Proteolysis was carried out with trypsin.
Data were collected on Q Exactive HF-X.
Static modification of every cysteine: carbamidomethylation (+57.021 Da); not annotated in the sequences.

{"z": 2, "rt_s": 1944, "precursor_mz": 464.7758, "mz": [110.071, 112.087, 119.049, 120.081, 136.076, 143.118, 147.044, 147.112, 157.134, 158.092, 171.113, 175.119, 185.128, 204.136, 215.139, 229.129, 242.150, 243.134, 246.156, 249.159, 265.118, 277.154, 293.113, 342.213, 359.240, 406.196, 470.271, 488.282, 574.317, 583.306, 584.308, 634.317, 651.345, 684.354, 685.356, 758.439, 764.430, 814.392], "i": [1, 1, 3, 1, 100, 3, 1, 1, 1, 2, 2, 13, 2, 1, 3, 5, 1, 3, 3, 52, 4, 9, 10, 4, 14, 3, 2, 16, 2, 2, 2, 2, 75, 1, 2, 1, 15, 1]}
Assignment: GLALLQEGK [good, 90%]
PTMs: none
Chemical formula: C41H73N11O13
Precursor error: -2.0 ppm
Intensity explained: 7%
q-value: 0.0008
Marked peaks: 143.118 a_2+, 147.112 y_1+, 171.113 b_2+, 204.136 y_2+, 242.150 b_3+, 574.317 y_5+, 758.439 y_7+, 764.430 b_8-H2O+